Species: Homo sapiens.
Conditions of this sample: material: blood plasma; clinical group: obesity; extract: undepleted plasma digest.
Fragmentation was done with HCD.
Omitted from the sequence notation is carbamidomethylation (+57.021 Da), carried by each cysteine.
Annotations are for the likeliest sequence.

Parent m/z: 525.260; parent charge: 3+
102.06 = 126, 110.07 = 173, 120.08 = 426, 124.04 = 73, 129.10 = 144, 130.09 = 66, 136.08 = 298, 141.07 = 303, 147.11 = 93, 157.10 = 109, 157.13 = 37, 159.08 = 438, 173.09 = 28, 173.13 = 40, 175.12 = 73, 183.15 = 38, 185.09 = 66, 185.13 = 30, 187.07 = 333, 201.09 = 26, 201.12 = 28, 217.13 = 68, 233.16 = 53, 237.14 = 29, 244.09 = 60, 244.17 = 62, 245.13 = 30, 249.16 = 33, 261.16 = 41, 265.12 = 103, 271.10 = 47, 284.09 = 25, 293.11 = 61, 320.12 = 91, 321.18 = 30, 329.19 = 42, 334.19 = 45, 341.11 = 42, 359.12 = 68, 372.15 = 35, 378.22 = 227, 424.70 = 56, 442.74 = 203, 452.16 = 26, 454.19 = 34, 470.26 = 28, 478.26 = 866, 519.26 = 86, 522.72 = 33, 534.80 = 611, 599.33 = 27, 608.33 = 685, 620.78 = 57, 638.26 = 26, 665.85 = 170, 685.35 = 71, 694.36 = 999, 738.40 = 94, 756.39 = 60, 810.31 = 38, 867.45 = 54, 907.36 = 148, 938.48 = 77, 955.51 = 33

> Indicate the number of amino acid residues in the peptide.
A total of 16 residues.

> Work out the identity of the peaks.
175.12 (y1 +R), 329.19 (y3 +GP), 378.22 (y8^2), 442.74 (y9^2 +E), 955.51 (y10 +A), 478.26 (y10^2), 534.80 (y11^2 +L), 608.33 (y12^2 +F), 665.85 (y13^2 +D), 694.36 (y14^2 +G), 187.07 (b2 +GE), 244.09 (b3 +G), 359.12 (b4 +D), 738.40 (y8-17), 867.45 (y9-17), 938.48 (y10-17), 599.33 (y12-18^2), 685.35 (y14-18^2), 341.11 (b4-18), 159.08 (a2), 519.26 (p-18^3), 129.10 (internal GV-28), 157.10 (internal GV), 157.13 (internal LA-28), 173.09 (internal AE-28), 185.13 (internal LA), 201.09 (internal AE), 233.16 (internal FL-28), 261.16 (internal FL), 320.12 (internal GDF), 102.06 (immonium E), 120.08 (immonium F)

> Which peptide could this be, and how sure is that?
GEGDFLAEGGGVRGPR
Match confidence: 99%

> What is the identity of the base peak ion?
Ion y14^2 is the peak at m/z 694.36: the last 14 residues (GDFLAEGGGVRGPR), charge 2+.